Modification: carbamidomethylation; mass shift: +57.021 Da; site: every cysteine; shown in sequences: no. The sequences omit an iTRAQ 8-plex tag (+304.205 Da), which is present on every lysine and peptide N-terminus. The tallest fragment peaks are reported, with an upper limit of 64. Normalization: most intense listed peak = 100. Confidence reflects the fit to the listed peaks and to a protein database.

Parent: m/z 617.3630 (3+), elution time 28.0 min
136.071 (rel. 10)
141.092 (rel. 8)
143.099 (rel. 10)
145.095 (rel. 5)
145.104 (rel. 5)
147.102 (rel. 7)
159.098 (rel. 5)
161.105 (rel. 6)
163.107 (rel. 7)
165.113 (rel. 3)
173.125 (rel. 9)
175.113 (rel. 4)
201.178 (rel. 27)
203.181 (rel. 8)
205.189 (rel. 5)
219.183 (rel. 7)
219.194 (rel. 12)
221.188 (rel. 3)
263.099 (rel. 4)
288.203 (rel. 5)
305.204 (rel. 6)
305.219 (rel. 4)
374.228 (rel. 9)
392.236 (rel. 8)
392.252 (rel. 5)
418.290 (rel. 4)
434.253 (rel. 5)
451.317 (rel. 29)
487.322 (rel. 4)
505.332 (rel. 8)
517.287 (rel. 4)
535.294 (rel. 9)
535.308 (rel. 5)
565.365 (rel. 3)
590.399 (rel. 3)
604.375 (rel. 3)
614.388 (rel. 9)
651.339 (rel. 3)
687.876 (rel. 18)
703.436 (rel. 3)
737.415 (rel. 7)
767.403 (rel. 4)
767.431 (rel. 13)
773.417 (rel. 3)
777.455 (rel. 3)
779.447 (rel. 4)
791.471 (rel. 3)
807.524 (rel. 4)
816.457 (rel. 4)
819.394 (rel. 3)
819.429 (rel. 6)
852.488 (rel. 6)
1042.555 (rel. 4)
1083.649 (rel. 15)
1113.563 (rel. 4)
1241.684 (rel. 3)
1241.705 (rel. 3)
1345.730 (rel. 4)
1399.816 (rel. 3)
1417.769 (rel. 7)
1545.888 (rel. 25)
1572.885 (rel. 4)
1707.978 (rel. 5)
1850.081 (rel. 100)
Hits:
1. SIFDFESIRK (secure, 99%)
PTMs: only the fixed ones
Formula: C71[13C]14H136N20[15N]2O23
Calculated monoisotopic mass: 1849.0559 Da
Mass error: +6.1 ppm
Intensity explained: 16%
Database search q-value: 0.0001
Protein: phosphoglucomutase (alpha-D-glucose-1,6-bisphosphate-dependent) (Ahy_A05g022320, A0A444Z2W0)
Observed mass: 1849.067 Da
Order not shown by the fragments: F3-D4, F5-E6, S7-R9
Ion assignments:
b1: 392.25
y1: 451.32
b2-H2O: 487.32
b2: 505.33
y2-NH3: 590.40
b4: 767.43
y4: 807.52
y6: 1083.65
y8: 1345.73

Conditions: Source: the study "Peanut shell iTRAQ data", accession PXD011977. Sample: Arachis hypogaea. Sample conditions: run type: fraction series; material: shell; extract: high-pH reversed-phase peptide fraction; itraq channels: mixed treatment conditions. Peptides were generated by digestion with trypsin. Instrument = TripleTOF 5600.